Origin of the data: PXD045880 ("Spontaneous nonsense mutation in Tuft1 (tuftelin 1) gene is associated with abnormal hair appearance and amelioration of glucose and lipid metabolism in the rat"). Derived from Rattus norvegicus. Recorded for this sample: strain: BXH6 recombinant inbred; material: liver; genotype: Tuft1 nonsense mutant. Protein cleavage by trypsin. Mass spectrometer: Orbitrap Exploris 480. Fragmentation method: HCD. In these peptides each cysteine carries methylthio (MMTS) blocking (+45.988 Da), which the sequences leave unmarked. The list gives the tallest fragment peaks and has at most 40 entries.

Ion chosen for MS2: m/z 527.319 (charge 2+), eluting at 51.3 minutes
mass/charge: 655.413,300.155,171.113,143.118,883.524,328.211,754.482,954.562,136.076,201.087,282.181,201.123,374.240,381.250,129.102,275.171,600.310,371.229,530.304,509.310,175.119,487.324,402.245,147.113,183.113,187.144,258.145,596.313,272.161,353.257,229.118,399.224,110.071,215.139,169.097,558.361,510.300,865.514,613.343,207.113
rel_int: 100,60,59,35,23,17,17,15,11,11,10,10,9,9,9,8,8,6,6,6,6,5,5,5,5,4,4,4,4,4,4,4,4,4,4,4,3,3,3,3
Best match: VAEVPALVQK
Confidence in the match: 99%
Formula: C48H84N12O14 | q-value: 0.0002 | Precursor neutral mass: 1052.623 Da | Stretches of unproven order: none
Annotation:
y1-18	129.102
a2	143.118
y1	147.113
int. PA	169.097
b2	171.113
int. AE	201.087
int. EV-28	201.123
int. EV	229.118
y2-17	258.145
a3	272.161
y2	275.171
int. PAL	282.181
b3	300.155
y6^2	328.211
a4	371.229
y3	374.240
int. VPAL	381.250
b4	399.224
y4	487.324
int. PALVQ	509.310
y5	558.361
y6	655.413
y7	754.482
y8-18	865.514
y8	883.524
y9	954.562